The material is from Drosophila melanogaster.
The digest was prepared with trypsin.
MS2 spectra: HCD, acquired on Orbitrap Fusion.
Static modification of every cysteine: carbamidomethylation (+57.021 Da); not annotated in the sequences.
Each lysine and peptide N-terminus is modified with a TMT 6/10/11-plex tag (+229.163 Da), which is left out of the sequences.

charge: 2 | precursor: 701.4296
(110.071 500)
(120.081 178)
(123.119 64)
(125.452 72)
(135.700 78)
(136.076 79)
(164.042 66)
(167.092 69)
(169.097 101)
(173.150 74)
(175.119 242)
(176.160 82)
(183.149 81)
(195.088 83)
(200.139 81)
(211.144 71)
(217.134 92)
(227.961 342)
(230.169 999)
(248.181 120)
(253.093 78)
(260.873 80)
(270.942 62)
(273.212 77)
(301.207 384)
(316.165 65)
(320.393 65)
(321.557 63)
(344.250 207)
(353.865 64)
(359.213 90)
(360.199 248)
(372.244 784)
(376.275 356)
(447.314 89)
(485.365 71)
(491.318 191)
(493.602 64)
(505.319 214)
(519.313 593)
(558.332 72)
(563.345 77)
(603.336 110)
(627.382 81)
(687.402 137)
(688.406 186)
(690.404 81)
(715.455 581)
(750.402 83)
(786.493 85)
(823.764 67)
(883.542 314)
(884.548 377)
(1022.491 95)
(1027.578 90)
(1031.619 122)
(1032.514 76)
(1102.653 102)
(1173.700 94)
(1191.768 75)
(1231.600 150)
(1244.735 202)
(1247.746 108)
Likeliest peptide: AAFPAPIEK [99%]
PTMs: only the fixed ones
Molecular formula: C61[13C]8H110N12[15N]2O16
Monoisotopic mass: 1400.8433 Da
Precursor error: +0.9 ppm
Share of listed intensity explained: 48%
Bond coverage: 7 of 8
Measured neutral mass: 1400.845 Da
Order taken from the database: P6-I7
Ion assignments: 120.081 is imm F, 230.169 is whole tag, 273.212 is a1, 301.207 is b1, 316.165 is internal AFP, 344.250 is a2, 372.244 is b2, 376.275 is y1, 491.318 is a3, 505.319 is y2, 519.313 is b3, 687.402 is b5, 715.455 is y4, 786.493 is y5, 883.542 is y6